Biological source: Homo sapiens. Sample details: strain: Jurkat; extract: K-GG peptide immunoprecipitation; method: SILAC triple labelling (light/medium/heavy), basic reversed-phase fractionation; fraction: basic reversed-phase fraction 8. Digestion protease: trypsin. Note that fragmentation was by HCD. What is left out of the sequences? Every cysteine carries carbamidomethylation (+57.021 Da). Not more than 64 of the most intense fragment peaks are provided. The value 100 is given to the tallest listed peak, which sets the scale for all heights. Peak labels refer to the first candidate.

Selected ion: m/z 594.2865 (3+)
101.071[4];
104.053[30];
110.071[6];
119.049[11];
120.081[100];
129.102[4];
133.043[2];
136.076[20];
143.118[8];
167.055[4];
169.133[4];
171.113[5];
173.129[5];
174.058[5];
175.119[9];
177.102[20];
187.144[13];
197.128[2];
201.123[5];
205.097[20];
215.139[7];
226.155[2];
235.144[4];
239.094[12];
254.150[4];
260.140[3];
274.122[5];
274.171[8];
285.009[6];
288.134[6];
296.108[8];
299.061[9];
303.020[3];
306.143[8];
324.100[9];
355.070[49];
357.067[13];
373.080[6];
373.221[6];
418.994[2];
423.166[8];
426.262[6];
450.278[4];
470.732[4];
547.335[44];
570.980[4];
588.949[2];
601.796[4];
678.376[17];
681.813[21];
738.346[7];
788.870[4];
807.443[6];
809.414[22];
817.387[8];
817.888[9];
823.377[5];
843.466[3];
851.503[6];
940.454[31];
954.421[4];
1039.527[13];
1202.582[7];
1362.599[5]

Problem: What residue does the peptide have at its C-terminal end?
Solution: The residue is arginine (R).

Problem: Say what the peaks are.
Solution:
mz,ion
175.12,y1 +R
450.28,y3 +FK
547.34,y4 +P
274.17,y4^2
678.38,y5 +M
809.41,y6 +M
940.45,y7 +M
470.73,y7^2
1039.53,y8 +V
1202.58,y9 +Y
601.80,y9^2
1362.60,y10 +C
681.81,y10^2
738.35,y11^2 +I
788.87,y12^2 +T
817.39,y13^2 +G
205.10,b2 +FG
306.14,b3 +T
288.13,b3-18
823.38,b7-18
954.42,b8-18
177.10,a2
187.14,internal TI-28
197.13,internal TI-18
215.14,internal TI
274.12,internal IC
296.11,internal CY-28
324.10,internal CY
373.22,internal PFK
423.17,internal CYV
104.05,imm M
120.08,imm F
133.04,imm C(cam)
136.08,imm Y
817.89,y13^2 M+1

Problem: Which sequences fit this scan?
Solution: {"FGTICYVMMMPFKR": "confident"}